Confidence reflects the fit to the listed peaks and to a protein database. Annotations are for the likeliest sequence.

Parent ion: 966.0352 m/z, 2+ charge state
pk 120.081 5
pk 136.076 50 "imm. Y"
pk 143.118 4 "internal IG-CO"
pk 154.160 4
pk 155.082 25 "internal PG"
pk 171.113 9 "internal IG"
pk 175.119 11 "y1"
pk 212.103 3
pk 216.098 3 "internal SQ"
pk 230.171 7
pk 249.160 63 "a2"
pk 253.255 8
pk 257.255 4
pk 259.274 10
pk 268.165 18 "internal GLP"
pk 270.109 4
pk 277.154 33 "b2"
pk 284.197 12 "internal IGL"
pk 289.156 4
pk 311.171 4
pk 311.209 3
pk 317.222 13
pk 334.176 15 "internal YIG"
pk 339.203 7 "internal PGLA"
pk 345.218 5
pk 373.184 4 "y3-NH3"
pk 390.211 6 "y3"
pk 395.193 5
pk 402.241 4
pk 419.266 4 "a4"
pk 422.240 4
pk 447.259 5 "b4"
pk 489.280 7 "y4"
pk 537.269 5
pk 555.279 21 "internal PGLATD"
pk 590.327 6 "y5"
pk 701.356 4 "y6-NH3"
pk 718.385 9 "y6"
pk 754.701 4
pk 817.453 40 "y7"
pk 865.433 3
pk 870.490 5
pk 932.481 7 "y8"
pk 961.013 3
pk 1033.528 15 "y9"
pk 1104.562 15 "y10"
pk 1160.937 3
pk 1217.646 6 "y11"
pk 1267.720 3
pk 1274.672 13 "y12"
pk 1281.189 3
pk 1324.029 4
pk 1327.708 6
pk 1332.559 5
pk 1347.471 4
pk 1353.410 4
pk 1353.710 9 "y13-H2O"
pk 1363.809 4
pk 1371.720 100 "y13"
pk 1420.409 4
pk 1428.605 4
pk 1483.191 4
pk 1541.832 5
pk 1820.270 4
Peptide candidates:
1. LYIGLPGLATDVQTVSQR - 99%
Modified residues: none | Chemical formula: C86H143N23O27 | Calculated monoisotopic mass: 1930.0524 Da | Matched intensity: 76% | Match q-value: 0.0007 | Observed mass: 1930.056 Da

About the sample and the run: Sample organism: Mytilus galloprovincialis. The sample: run type: fraction series; material: hemocytes; tmt mix: 5 control and 5 Vibrio splendidus infected pools; fraction: high pH fraction 5. The digesting enzyme was trypsin. Spectra from LTQ Orbitrap Elite.